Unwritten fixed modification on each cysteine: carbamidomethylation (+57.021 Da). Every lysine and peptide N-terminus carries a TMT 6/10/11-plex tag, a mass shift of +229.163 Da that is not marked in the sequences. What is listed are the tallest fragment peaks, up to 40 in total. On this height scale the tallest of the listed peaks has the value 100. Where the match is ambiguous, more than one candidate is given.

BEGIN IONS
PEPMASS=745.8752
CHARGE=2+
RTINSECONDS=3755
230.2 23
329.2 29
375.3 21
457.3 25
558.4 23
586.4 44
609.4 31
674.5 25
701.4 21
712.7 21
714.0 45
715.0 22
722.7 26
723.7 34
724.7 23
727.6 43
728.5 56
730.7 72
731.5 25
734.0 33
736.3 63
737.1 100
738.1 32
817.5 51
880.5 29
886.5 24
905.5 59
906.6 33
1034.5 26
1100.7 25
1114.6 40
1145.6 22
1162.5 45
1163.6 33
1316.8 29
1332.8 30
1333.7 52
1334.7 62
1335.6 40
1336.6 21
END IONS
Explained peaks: 674.5 = y(5)+, 905.5 = y(8)+ +GSS, 1034.5 = y(9)+ +E, 1162.5 = y(10)+ +Q, 329.2 = b(1)+ +V, 457.3 = b(2)+ +Q, 586.4 = b(3)+ +E, 817.5 = b(6)+ +GSS, 1100.7 = b(8)+ +PW, 1316.8 = b(10)+ +SE, 1145.6 = y(10)-NH3+, 558.4 = a(3)+, 886.5 = a(7)+, 737.1 = precursor-H2O++, 906.6 = y(8)+ 13C, 1163.6 = y(10)+ 13C
Possible identities:
- VQEGSSPWSER: 99%
Modified residues: only the fixed ones | Calculated monoisotopic mass: 1489.7364 Da | Intensity explained: 41% | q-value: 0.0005

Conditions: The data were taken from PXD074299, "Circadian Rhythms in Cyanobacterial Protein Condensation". The origin of the sample is Synechococcus elongatus PCC 7942 = FACHB-805. Recorded for this sample: strain: PCC 7942; time: dawn; extract: insoluble pellet fraction. Proteolysis: trypsin. Instrument and fragmentation method: Orbitrap Fusion Lumos, CID. Fragment m/z values are accurate only to about 0.5.